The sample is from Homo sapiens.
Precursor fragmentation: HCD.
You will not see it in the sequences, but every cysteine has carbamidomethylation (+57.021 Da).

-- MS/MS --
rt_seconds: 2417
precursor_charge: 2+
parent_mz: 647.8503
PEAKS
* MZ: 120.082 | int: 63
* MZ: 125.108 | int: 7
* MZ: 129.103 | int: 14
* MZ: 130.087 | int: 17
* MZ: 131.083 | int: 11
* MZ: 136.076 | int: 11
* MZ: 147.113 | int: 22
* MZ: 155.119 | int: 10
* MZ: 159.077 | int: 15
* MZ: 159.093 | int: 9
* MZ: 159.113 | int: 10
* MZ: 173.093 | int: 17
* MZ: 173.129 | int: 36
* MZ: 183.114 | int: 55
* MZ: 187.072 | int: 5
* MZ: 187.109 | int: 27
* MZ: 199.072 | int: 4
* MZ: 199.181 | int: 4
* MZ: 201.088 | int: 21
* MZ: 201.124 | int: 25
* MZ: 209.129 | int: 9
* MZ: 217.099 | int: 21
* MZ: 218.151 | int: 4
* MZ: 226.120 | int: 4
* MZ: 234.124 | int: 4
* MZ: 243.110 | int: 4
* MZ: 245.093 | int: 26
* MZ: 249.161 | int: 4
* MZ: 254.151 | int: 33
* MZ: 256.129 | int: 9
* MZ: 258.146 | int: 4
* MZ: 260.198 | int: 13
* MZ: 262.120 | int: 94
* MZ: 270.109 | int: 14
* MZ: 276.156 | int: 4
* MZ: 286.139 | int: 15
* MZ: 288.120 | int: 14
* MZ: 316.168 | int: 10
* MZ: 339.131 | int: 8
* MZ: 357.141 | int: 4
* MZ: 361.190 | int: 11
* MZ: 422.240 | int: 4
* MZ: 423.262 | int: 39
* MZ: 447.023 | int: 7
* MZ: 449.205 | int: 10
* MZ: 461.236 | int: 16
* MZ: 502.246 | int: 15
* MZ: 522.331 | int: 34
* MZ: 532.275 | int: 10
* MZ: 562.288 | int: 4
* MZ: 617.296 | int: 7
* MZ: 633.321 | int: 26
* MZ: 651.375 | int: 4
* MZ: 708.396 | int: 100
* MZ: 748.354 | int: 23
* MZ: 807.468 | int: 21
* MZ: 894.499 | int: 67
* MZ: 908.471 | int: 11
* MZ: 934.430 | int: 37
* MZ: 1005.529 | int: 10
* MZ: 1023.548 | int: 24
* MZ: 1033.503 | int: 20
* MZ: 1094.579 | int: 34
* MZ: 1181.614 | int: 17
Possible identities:
- LSAESVGEVYIK	secure, 99%
PTMs: none | Share of listed intensity explained: 59% | Protein: Fibroblast growth factor 1 (FGF1, P05230) | Taxon: Homo sapiens | Order not shown by the fragments: none
Labelled peaks: 708.396 y6+, 894.499 y8+, 183.114 b2-H2O+, 423.262 y3+, 173.129 a2+, 522.331 y4+, 1094.579 y10+, 254.151 b3-H2O+, 187.109 int(SV), 201.124 b2+, 1023.548 y9+, 147.113 y1+, 807.468 y7+, 201.088 int(AE), 130.087 y1-NH3+, 1181.614 y11+, 173.093 int(AE-CO), 286.139 int(VGE), 159.077 int(SA), 129.103 y1-H2O+, 288.120 int(SAE), 270.109 int(SAE-H2O), 260.198 y2+, 131.083 int(SA-CO), 136.076 immonium Y, 1005.529 y9-H2O+, 449.205 int(GEVY), 159.113 int(SV-CO), 187.072 int(GE), 651.375 y5+